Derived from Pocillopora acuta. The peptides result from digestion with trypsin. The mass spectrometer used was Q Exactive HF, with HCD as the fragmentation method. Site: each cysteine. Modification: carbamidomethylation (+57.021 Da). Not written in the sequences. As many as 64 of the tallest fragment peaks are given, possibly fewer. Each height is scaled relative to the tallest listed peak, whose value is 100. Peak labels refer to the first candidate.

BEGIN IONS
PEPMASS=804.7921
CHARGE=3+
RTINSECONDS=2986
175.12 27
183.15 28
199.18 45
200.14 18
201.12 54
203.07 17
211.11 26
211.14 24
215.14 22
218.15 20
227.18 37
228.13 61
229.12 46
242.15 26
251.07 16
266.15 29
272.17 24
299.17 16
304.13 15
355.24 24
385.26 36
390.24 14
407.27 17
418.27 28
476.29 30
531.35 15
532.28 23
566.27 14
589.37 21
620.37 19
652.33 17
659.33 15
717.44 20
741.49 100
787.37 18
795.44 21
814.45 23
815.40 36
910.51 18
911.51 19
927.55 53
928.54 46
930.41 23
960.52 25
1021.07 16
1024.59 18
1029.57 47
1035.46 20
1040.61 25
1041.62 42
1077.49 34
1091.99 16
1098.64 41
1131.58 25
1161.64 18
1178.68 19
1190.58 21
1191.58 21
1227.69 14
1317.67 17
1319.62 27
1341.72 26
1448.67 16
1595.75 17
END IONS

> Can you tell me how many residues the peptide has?
22 amino acid residues.

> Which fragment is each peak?
218.15 = y2, 418.27 = y4, 531.35 = y5, 741.49 = y7, 927.55 = y8, 1041.62 = y9, 1098.64 = y10, 1227.69 = y11, 1341.72 = y12, 1029.57 = y19 2+, 227.18 = b2, 355.24 = b3, 620.37 = b6, 717.44 = b7, 200.14 = y2-H2O, 201.12 = y2-NH3, 1024.59 = y9-NH3, 1021.07 = y19-NH3 2+, 199.18 = a2, 266.15 = PPA internal, 476.29 = PPAPI internal, 589.37 = PPAPIL internal

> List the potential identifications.
LLQPPAPILQNEGNWPLLTVAK
Posterior probability: 99%
Other possibilities: none close
Probably co-isolated: VQLTDEEFQELFDYFDKDK/3 at m/z 803.71, with 228.13 = b2, 390.24 = y3, 652.33 = y5, 815.40 = y6, 1077.49 = y8, 1190.58 = y9, 1319.62 = y10